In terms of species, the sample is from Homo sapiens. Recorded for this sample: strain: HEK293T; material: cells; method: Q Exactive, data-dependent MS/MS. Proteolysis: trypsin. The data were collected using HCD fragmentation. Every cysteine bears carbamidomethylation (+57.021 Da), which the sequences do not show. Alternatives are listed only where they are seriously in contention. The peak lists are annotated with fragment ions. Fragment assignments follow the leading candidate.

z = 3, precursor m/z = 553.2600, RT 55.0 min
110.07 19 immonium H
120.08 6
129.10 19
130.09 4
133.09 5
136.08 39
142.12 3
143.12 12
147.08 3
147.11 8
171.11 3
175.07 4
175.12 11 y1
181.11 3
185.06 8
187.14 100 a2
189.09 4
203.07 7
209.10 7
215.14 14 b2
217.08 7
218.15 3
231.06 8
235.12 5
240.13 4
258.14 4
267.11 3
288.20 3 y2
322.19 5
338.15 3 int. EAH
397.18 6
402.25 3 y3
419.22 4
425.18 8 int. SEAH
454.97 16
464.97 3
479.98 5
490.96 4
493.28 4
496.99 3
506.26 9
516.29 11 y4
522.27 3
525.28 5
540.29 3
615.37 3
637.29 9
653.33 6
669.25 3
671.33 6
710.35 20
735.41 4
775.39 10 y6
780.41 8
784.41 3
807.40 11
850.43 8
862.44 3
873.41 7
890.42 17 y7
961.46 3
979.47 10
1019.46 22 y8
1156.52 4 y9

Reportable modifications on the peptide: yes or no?
No modifications to list.

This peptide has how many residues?
The peptide has 14 residues.

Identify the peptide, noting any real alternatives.
  TLSEAHEDCVNNIR	near certain, 99%

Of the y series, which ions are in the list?
y1, y2, y3, y4, y6, y7, y8 and y9.

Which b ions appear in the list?
b2.

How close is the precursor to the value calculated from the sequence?
theoretical_mz=553.2581; error=+3.4 ppm.